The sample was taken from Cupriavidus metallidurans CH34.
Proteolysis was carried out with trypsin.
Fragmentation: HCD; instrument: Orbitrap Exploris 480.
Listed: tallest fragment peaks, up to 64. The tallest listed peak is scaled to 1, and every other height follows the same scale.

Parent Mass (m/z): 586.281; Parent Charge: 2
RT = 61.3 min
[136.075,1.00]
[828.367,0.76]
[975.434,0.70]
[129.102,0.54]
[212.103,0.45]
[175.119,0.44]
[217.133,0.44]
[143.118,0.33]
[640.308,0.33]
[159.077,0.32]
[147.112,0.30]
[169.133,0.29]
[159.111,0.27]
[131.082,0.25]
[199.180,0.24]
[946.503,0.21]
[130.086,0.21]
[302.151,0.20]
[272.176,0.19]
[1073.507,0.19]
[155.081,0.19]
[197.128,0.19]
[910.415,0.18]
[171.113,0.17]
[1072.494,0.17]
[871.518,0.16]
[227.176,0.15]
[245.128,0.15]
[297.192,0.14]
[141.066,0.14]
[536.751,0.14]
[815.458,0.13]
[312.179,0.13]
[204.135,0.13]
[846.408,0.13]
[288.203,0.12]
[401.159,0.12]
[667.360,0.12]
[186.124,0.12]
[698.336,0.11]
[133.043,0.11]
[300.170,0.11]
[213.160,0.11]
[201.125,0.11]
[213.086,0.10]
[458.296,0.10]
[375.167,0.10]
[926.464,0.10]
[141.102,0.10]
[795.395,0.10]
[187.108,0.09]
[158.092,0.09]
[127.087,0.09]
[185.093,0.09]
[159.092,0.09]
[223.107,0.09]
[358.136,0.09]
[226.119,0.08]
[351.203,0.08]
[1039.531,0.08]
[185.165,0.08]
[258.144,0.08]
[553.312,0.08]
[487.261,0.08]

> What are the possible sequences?
VPFGMGTYGSR (prob. 0.99)

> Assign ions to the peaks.
136.075 immonium Y
158.092 y1-NH3+
169.133 a2+
175.119 y1+
197.128 b2+
245.128 y2-NH3+
302.151 y3-NH3+
536.751 y10++
640.308 y6+
828.367 y8+
910.415 b9+
975.434 y9+
1072.494 y10+

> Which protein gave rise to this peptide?
Carbon-monoxide dehydrogenase, large subunt (coxL, Q1LRH6), residues 539 to 549.

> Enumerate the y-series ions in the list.
y1, y6, y8, y9 and y10.